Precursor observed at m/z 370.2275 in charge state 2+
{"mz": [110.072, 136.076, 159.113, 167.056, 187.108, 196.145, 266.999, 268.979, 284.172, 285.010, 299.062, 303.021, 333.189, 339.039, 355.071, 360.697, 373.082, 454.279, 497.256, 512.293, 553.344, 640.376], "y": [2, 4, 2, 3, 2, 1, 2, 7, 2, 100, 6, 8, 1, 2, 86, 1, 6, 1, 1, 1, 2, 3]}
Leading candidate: VSVGIHK (prob. 90%)
Mods: none
Elemental formula: C33H58N10O9
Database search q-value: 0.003
From protein: Ribonucleoside-diphosphate reductase large subunit (RRM1, P23921)
Location: 174-180
Observed mass: 738.440 Da
Order not shown by the fragments: G4-I5, H6-K7
Fragment matches: 110.07 Imm-H, 159.11 a2, 187.11 b2, 284.17 y2, 454.28 y4, 553.34 y5, 640.38 y6

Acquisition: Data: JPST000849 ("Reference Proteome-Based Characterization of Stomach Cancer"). The specimen is from Homo sapiens. Sample conditions: strain: MKN-74; material: cells; health: stomach cancer; fraction: fraction 7. Digestion was done with trypsin. Spectra were acquired by HCD fragmentation; the instrument was Q Exactive.